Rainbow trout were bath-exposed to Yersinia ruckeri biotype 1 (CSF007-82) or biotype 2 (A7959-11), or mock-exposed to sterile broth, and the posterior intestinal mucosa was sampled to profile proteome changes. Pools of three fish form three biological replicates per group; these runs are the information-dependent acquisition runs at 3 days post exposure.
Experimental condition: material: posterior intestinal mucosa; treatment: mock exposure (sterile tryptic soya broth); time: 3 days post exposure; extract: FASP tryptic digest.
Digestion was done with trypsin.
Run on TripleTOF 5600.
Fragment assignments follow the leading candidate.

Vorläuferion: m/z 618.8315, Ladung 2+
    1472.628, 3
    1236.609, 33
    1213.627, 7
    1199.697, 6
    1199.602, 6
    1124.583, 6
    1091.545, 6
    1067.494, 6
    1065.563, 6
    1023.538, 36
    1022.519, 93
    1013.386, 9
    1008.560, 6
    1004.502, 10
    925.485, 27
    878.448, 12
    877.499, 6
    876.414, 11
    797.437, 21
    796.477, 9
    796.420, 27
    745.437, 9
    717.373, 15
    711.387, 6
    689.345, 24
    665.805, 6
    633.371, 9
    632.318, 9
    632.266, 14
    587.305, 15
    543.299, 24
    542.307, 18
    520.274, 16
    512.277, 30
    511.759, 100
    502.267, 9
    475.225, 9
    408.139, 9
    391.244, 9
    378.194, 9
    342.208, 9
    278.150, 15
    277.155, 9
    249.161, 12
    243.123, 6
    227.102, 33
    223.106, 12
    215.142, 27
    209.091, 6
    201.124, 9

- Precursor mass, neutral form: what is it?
  It is 1235.648 Da, since (m/z − 1.00728) × 2 gives that value.

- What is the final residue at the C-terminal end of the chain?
  K, that is, lysine.

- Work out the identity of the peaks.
  209.091 -> int(PE-H2O), 215.142 -> b2, 227.102 -> int(PE), 277.155 -> int(YL), 278.150 -> y2, 391.244 -> y3, 502.267 -> y4-H2O, 511.759 -> y8++, 520.274 -> y4, 633.371 -> y5, 717.373 -> b6, 796.420 -> y6, 925.485 -> y7, 1004.502 -> y8-H2O, 1022.519 -> y8

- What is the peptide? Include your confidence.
  LTPEYLELMK [99%]

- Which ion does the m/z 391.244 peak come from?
  mz=391.244; ion=y3; description=the last 3 residues (LMK), charge 1+